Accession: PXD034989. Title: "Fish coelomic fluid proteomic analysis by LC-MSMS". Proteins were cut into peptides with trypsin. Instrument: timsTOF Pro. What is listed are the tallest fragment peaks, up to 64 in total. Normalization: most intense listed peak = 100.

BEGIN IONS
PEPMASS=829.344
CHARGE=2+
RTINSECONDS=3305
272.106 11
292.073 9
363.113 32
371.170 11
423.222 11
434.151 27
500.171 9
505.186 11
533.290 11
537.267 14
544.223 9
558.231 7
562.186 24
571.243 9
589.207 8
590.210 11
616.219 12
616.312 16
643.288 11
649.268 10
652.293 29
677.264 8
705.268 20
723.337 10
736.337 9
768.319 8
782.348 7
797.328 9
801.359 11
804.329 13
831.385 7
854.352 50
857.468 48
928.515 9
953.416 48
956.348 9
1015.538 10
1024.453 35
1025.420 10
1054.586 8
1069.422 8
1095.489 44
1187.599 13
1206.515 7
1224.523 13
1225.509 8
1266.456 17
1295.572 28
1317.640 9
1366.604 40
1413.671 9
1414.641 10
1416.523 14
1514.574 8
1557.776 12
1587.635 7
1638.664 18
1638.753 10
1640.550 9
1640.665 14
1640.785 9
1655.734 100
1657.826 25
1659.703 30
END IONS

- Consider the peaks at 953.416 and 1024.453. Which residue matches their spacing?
  Difference 71.037, in line with alanine (A) (residue mass 71.037).

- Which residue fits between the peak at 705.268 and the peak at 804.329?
  Between the peaks lies a gap of 99.061, matching valine (V), for which the residue mass is 99.068.

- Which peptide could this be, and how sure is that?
  MC[Carbamidomethyl]AAEAAVSDDNFEK (confidence 99%)

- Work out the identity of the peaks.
  m/z 854.352: y7
m/z 953.416: y8
m/z 1095.489: y10
m/z 1366.604: y13
m/z 1024.453: y9
m/z 363.113: b3
m/z 652.293: y5
m/z 1295.572: y12
m/z 434.151: b4
m/z 705.268: b7
m/z 537.267: y4
m/z 804.329: b8
m/z 1224.523: y11
m/z 616.219: b6-H2O
m/z 423.222: y3
m/z 292.073: b2
m/z 1206.515: y11-H2O

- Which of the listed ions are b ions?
  b2, b3, b4, b7 and b8.